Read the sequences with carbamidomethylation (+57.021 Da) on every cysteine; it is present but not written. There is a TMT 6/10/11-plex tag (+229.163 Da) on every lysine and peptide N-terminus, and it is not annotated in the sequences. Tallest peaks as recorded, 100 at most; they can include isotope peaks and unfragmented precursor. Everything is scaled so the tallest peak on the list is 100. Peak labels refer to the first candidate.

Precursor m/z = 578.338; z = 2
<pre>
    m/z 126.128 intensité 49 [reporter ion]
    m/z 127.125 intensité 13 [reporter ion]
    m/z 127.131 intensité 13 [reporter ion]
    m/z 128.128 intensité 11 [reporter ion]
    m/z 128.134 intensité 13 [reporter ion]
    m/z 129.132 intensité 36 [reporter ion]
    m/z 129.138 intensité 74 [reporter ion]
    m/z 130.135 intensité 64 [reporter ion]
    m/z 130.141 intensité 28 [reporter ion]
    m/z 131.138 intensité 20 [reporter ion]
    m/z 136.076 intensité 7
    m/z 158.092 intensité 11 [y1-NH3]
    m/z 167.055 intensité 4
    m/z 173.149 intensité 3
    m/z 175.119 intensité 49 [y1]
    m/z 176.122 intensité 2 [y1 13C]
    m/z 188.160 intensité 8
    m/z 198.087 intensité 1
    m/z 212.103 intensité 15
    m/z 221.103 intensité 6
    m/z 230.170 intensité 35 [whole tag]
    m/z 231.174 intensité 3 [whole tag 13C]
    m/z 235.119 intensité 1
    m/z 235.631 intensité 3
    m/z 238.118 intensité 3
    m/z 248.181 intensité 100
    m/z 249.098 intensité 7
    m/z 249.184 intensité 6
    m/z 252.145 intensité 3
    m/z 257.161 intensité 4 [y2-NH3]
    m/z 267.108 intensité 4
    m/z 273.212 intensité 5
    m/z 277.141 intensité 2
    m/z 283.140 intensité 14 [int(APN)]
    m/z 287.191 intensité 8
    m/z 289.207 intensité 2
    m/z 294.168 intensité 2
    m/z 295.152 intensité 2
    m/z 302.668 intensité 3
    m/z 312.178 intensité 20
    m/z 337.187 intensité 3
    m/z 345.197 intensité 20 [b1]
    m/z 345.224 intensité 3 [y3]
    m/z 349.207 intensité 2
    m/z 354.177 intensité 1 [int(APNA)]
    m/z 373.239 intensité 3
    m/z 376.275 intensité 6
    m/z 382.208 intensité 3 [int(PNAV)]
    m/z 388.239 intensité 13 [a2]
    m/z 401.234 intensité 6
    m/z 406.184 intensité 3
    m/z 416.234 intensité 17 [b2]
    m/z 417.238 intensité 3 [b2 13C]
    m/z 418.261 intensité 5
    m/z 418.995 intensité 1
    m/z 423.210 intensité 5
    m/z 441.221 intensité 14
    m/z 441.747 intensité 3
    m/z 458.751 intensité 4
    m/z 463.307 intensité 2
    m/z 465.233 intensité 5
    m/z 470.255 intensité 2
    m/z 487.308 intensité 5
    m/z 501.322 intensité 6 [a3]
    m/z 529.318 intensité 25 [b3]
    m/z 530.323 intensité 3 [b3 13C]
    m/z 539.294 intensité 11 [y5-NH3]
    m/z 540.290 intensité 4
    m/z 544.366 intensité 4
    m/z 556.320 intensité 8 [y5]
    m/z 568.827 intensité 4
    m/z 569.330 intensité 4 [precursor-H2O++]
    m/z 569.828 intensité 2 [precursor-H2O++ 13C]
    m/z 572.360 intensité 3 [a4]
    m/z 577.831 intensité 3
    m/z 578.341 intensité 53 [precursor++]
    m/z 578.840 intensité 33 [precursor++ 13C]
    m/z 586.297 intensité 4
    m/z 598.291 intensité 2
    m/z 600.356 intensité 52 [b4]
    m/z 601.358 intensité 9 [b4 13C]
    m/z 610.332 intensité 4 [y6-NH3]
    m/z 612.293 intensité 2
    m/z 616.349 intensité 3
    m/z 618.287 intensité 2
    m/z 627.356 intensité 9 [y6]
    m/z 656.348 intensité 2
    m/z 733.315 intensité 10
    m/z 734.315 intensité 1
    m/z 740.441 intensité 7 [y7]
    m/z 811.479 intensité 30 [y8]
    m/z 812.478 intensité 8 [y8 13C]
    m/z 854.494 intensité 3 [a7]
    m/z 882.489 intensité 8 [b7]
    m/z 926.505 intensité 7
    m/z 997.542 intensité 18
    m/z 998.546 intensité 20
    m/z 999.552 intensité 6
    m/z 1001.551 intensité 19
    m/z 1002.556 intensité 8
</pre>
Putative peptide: DAIAPNAVR - near certain, 99%
Modified residues: only the fixed ones
Theoretical neutral mass: 1154.6611 Da
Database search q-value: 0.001
Protein: Plastin-1 (PLS1, Q14651)
Measured neutral mass: 1154.661 Da
Peptide ends: one end was not made by the enzyme

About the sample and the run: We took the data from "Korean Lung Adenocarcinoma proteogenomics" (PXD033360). In terms of species, the sample is from Homo sapiens. For digestion, trypsin was used. MS/MS on Q Exactive, fragmentation by HCD.